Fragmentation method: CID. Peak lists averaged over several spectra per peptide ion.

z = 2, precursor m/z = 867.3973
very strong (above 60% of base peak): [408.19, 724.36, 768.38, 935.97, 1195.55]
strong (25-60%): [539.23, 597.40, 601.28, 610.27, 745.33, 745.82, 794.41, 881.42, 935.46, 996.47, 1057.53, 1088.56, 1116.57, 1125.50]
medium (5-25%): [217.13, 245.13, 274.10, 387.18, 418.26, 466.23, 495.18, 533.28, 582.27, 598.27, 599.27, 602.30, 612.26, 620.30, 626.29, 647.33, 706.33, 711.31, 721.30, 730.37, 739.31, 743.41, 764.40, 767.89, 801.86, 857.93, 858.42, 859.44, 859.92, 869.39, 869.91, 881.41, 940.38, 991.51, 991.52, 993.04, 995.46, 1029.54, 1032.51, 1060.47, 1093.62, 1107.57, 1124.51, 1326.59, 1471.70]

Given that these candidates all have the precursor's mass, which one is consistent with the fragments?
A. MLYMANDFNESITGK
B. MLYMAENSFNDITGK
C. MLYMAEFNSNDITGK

B - MLYMAENSFNDITGK. Per candidate, the matched b and y ions number 11 for A, 18 for B and 15 for C.

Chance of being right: 0.99
Annotation: 217.13 = a2 | 245.13 = b2 | 387.18 = int(DITG) | 408.19 = b3 | 418.26 = y4 | 495.18 = int(YMAE) | 533.28 = y5 | 539.23 = b4 | 582.27 = a5 | 598.27 = y11++ | 610.27 = b5 | 647.33 = y6 | 711.31 = a6 | 721.30 = b6-H2O | 739.31 = b6 | 745.33 = y13++ | 745.82 = y13++ 13C | 794.41 = y7 | 801.86 = y14++ | 881.42 = y8 | 940.38 = b8 | 995.46 = y9 | 1124.51 = y10 | 1195.55 = y11 | 1326.59 = y12